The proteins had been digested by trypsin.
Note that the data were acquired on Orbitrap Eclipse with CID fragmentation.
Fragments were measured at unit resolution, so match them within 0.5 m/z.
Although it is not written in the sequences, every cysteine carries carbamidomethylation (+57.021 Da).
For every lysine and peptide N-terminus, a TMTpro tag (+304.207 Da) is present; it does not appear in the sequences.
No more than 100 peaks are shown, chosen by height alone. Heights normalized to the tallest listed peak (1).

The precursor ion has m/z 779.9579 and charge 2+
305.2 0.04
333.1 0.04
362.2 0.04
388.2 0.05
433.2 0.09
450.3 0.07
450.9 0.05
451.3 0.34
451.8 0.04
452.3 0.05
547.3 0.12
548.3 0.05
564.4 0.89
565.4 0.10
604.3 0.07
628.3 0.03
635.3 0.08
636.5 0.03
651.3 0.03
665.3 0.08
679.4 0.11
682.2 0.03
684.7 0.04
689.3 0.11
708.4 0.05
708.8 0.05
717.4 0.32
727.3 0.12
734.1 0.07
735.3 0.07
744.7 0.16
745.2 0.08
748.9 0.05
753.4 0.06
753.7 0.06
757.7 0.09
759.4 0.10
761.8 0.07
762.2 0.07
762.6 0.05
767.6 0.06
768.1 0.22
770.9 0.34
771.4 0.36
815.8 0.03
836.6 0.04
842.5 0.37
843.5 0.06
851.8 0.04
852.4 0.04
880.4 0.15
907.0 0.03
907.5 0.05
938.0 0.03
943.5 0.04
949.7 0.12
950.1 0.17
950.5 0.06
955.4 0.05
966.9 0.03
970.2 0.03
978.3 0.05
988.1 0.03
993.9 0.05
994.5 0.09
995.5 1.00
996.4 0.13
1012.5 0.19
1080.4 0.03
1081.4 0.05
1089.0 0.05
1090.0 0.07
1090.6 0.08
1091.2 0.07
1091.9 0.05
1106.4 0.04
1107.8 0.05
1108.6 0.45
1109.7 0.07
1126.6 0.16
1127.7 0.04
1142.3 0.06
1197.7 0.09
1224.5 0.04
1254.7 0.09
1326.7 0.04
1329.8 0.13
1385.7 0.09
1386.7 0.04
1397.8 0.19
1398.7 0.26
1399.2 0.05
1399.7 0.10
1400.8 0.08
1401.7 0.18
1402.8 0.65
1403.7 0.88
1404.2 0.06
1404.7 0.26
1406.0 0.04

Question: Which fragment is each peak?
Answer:
451.3: y1
564.4: y2
679.4: y3
842.5: y4
1012.5: y6
1126.6: y7
1197.7: y8
362.2: b1
433.2: b2
547.3: b3
604.3: b4
717.4: b5
880.4: b6
995.5: b7
1108.6: b8
1090.6: b8-H2O
852.4: a6
770.9: prec-H2O(2+)
548.3: b3 isotope
565.4: y2 isotope
843.5: y4 isotope
996.4: b7 isotope
1127.7: y7 isotope

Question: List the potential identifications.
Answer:
  GANGIYDIK	99%

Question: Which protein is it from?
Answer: Putative secreted protein (KY5_0950c, A0A291Q380), residues 359 to 367.

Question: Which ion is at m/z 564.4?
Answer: Peak at m/z 564.4, assigned y2: the last 2 residues (IK), charge 1+.